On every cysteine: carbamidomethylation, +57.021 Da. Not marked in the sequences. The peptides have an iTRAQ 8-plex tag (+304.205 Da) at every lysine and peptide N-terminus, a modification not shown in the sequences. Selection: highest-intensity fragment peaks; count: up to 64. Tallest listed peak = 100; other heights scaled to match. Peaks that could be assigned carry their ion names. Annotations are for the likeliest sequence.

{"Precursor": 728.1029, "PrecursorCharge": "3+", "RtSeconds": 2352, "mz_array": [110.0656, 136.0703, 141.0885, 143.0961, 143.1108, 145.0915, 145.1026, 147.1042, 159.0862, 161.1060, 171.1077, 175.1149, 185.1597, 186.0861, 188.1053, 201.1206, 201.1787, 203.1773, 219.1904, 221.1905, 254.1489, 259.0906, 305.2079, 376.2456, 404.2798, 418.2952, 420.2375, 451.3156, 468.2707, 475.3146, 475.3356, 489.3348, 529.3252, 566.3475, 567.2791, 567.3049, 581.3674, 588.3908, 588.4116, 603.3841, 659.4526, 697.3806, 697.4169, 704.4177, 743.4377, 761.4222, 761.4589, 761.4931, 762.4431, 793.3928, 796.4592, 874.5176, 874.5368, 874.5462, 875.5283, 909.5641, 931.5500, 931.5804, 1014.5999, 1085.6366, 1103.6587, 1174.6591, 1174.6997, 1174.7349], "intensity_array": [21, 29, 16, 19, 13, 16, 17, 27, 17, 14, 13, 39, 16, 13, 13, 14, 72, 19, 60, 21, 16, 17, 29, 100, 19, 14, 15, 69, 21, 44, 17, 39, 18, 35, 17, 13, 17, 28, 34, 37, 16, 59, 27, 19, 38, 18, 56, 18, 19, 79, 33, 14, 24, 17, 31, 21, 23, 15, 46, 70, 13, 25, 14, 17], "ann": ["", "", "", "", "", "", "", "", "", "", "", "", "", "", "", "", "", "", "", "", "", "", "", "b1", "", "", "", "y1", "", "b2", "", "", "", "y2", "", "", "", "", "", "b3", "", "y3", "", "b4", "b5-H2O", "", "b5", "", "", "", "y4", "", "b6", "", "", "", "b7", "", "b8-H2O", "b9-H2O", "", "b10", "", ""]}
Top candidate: AVQTGLGTAAVIVMDK
ID confidence: secure
Mods: only the fixed ones | Formula: C82[13C]14H168N24[15N]2O28S | Calculated mass: 2181.2652 Da | Backbone bonds with an ion: 12 of 15 | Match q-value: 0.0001 | Source protein: NADH dehydrogenase [ubiquinone] flavoprotein 1, mitochondrial (DS421_19g659390, A0A6B9VDM5) | Stretches of unproven order: T8-A10, V11-I12

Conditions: The origin of the sample is Arachis hypogaea. Recorded for this sample: run type: fraction series; material: shell; extract: high-pH reversed-phase peptide fraction; itraq channels: mixed treatment conditions. Proteins were digested with trypsin. The mass spectrometer was TripleTOF 5600.